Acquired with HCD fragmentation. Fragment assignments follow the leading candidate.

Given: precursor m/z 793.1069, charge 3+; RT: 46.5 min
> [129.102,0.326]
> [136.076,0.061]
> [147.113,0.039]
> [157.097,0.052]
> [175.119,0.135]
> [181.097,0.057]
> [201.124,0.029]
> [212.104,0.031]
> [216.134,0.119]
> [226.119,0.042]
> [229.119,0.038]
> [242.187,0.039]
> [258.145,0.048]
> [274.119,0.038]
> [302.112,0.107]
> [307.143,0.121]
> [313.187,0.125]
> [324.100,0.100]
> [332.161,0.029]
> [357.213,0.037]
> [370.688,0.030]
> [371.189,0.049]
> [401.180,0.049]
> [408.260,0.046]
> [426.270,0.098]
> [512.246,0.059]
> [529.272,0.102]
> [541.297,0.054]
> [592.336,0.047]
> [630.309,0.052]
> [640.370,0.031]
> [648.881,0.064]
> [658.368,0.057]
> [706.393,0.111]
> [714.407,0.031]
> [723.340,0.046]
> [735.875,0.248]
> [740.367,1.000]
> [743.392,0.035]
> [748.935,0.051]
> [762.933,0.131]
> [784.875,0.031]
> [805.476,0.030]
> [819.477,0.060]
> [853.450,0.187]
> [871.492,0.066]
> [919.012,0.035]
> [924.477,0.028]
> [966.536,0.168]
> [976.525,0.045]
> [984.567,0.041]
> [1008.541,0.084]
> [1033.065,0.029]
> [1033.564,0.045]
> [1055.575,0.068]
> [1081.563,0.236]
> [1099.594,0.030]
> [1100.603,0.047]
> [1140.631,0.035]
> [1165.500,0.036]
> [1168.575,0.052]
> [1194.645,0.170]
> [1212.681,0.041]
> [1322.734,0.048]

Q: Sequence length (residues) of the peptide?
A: 21 residues.

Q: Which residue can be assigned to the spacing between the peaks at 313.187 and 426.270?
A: gap=113.083; residue=leucine or isoleucine (L/I); residue mass=113.084

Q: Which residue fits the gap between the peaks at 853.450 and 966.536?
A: gap=113.086; residue=leucine or isoleucine (L/I); residue mass=113.084

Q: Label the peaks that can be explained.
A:
175.119,y_1
529.272,y_4
740.367,y_6
370.688,y_6 2+
853.450,y_7
966.536,y_8
1081.563,y_9
1194.645,y_10
1322.734,y_11
919.012,y_16 2+
976.525,y_17 2+
1033.065,y_18 2+
1140.631,y_20 2+
313.187,b_3
157.097,b_3 2+
426.270,b_4
541.297,b_5
1055.575,b_10
592.336,b_11 2+
648.881,b_12 2+
706.393,b_13 2+
762.933,b_14 2+
819.477,b_15 2+
512.246,y_4-NH3
723.340,y_6-NH3
408.260,b_4-H2O
924.477,b_9-H2O
640.370,b_12-NH3 2+
201.124,LD-CO internal
212.104,PN internal
216.134,SK internal
226.119,PQ internal
229.119,LD internal
242.187,KL internal
258.145,KE internal
357.213,KLD internal
1033.564,y_18 2+ M+1

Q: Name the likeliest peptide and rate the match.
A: {"PSKLDSGKELKIDIIPNPQER": 0.99}

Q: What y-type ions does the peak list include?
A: y1, y4, y6, y7, y8, y9, y10, y11, y16, y17, y18 and y20.